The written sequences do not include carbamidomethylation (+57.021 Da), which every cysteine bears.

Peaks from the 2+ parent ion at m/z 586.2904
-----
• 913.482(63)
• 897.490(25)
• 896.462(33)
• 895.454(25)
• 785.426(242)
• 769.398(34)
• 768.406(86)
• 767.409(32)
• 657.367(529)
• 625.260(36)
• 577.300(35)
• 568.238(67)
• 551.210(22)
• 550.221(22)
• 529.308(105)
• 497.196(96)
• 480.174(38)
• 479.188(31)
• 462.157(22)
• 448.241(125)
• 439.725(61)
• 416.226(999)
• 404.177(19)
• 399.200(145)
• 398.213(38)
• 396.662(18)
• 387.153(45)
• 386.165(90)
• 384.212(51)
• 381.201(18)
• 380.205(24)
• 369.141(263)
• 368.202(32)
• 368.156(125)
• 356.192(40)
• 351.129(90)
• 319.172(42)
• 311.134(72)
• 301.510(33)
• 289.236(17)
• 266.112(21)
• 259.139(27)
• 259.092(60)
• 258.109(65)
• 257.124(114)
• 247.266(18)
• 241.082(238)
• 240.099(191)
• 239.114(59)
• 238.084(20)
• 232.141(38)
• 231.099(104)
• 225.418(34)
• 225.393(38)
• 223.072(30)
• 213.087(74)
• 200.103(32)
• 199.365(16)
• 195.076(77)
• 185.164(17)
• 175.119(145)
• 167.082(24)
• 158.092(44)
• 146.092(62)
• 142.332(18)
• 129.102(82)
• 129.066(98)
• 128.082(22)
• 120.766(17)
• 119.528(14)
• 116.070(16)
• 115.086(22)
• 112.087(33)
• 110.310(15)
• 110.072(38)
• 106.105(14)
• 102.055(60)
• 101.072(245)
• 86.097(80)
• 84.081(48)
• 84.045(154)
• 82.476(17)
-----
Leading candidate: EEQQAGLPSGR (99%)
Bond coverage: 8 of 10; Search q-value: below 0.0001; Observed mass: 1170.566 Da; Order not fixed by the main ion series: A5-G6
Peak annotations:
E-H2O immonium: 84.05
L/I immonium: 86.10
Q immonium: 101.07
a(1): 102.06
R-NH3 immonium: 112.09
internal AG: 129.07
y(1)-NH3: 158.09
y(1): 175.12
internal QA: 200.10
a(2): 231.10
y(2): 232.14
internal EQ-H2O: 240.10
b(2)-H2O: 241.08
internal QQ: 257.12
internal EQ: 258.11
b(2): 259.09
y(3): 319.17
internal EQQ-H2O: 368.16
b(3)-H2O: 369.14
y(8)-H2O++: 384.21
internal EQQ: 386.17
b(3): 387.15
y(4)-H2O: 398.21
y(4)-NH3: 399.20
y(4): 416.23
y(9)-H2O++: 448.24
b(4)-H2O: 497.20
y(5): 529.31
b(5)-H2O: 568.24
b(6)-H2O: 625.26
y(7): 657.37
y(8)-H2O: 767.41
y(8)-NH3: 768.41
y(8): 785.43
y(9)-NH3: 896.46
y(9): 913.48

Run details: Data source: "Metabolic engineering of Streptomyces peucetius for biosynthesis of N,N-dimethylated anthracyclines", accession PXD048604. Organism: Streptomyces peucetius subsp. caesius. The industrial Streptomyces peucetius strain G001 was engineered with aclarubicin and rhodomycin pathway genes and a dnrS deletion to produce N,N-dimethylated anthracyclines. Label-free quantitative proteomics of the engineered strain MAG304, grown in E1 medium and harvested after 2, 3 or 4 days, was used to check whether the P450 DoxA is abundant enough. For digestion, trypsin was used. The peptide ions were fragmented by HCD; the mass spectrometer was Q Exactive HF.